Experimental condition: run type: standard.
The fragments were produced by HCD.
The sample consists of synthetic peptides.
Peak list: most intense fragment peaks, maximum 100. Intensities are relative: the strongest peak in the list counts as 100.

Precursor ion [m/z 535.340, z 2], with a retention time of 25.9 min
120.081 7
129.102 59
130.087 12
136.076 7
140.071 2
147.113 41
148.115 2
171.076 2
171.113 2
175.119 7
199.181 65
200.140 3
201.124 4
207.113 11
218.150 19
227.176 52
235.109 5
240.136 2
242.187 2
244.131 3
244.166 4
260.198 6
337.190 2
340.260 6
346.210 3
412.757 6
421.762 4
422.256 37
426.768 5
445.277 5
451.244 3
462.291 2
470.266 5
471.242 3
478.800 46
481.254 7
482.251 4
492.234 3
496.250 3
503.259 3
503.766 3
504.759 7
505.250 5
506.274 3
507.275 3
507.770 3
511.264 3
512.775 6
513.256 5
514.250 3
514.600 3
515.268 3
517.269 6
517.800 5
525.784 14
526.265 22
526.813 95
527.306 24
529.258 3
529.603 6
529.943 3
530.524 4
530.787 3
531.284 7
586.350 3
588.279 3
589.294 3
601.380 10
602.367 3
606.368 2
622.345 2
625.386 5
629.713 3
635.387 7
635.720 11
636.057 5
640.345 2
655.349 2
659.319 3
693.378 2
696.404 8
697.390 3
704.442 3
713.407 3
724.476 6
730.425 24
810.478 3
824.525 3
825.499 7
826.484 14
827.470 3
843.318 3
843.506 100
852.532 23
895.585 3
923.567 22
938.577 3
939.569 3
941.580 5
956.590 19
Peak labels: 147.113 [y1], 218.150 [y2], 346.210 [y3], 445.277 [y4], 601.380 [y5], 730.425 [y6], 843.506 [y7], 422.256 [y7++], 956.590 [y8], 478.800 [y8++], 227.176 [b2], 340.260 [b3], 724.476 [b6], 852.532 [b7], 426.768 [b7++], 923.567 [b8], 462.291 [b8++], 129.102 [y1-H2O], 130.087 [y1-NH3], 200.140 [y2-H2O], 201.124 [y2-NH3], 825.499 [y7-H2O], 826.484 [y7-NH3], 938.577 [y8-H2O], 939.569 [y8-NH3], 199.181 [a2], 148.115 [y1 iso1]
Rank 1: ILLERVQAK, 0.99
PTMs: none; Elemental formula: C48H88N14O13; Monoisotopic mass: 1068.6655 Da; Bonds covered: 8 of 8; Order not shown by the fragments: none